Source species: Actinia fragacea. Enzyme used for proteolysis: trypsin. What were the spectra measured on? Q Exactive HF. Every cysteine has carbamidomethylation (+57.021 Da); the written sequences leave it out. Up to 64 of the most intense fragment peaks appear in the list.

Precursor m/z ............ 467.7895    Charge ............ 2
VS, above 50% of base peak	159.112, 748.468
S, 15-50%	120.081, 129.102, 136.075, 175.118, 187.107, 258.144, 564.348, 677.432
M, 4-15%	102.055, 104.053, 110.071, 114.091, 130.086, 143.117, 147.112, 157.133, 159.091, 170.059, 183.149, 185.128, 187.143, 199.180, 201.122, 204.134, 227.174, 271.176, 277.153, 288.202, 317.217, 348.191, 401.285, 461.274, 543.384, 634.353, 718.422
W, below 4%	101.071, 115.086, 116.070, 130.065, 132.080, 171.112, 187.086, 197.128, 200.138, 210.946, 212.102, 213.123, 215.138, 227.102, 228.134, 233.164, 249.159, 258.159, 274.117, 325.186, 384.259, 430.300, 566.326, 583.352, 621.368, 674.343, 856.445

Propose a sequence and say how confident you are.
SVALYLIR
Reliability: confident

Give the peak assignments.
136.075 imm Y, 143.117 internal-VA-CO, 157.133 internal-AL-CO, 159.112 a2, 171.112 internal-VA, 175.118 y1, 185.128 internal-AL, 187.107 b2, 199.180 internal-LI-CO, 227.174 internal-LI, 249.159 internal-LY-CO, 258.144 b3, 271.176 y2-NH3, 277.153 internal-LY, 288.202 y2, 348.191 internal-ALY, 384.259 y3-NH3, 401.285 y3, 461.274 internal-ALYL, 564.348 y4, 677.432 y5, 748.468 y6

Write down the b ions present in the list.
b2 and b3.

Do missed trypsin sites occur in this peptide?
No missed sites.

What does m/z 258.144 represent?
The m/z 258.144 peak is b3, meaning the first 3 residues (SVA), charge 1+.

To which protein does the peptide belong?
E3 ubiquitin-protein ligase parkin (LOC116296685, A0A6P8I6F2, Actinia tenebrosa), residues 199 to 206.